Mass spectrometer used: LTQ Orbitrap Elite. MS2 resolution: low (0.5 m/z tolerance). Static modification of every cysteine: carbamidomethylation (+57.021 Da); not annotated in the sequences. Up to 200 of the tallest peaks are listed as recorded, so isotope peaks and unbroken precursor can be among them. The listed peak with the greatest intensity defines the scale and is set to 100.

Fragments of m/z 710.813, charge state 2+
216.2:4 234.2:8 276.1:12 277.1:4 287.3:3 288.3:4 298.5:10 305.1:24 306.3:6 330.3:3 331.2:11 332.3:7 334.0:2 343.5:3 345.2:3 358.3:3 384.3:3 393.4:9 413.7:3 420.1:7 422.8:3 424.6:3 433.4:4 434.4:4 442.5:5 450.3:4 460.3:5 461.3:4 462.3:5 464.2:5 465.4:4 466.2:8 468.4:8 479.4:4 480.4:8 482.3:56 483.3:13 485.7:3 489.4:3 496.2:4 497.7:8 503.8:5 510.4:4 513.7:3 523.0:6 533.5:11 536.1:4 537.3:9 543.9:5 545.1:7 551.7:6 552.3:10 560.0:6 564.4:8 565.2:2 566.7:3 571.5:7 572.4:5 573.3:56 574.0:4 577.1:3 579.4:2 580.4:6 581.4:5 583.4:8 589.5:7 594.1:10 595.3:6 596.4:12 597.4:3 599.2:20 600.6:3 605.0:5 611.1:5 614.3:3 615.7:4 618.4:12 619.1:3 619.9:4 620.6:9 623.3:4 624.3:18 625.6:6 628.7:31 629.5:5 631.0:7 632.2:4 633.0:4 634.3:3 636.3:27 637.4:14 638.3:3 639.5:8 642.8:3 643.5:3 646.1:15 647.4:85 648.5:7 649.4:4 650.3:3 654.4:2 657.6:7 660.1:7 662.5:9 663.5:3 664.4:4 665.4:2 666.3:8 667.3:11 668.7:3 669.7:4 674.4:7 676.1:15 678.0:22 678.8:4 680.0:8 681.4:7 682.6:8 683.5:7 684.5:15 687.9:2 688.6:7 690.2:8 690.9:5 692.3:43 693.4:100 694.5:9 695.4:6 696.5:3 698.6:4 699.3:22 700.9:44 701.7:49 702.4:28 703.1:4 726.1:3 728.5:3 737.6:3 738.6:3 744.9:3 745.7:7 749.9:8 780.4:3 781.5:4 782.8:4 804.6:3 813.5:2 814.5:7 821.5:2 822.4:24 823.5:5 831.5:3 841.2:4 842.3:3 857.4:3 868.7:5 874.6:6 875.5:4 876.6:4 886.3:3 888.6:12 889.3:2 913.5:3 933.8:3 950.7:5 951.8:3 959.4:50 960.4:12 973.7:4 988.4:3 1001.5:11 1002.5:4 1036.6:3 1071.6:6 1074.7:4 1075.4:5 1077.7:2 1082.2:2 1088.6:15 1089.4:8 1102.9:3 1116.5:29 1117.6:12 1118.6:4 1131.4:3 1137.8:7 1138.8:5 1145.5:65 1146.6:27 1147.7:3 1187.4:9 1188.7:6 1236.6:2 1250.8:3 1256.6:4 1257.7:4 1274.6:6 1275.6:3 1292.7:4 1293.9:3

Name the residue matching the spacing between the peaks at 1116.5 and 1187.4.
gap=70.9; residue=alanine (A); residue mass=71.0

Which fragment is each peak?
y2	234.2
y4	420.1
y5	533.5
y7	822.4
y8	959.4
y8^2	480.4
y9	1088.6
y10	1145.5
y10^2	573.3
b2	276.1
b5	599.2
b8	1001.5
b9	1116.5
b10	1187.4
b11	1274.6
y10-H2O^2	564.4
a3 or y3	305.1
parent-H2O^2	701.7
y7+i	823.5
y8+i	960.4
b8+i	1002.5
y9+i	1089.4
b9+i	1117.6
y10+i	1146.6
b11+i	1275.6

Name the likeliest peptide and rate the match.
FQGEHCEIDASK
How sure: almost certain
Close rivals: n/a

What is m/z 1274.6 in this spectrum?
That peak, m/z 1274.6, is b11: the first 11 residues (FQGEHCEIDAS), charge 1+.

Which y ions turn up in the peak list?
y2, y4, y5, y7, y8, y9 and y10.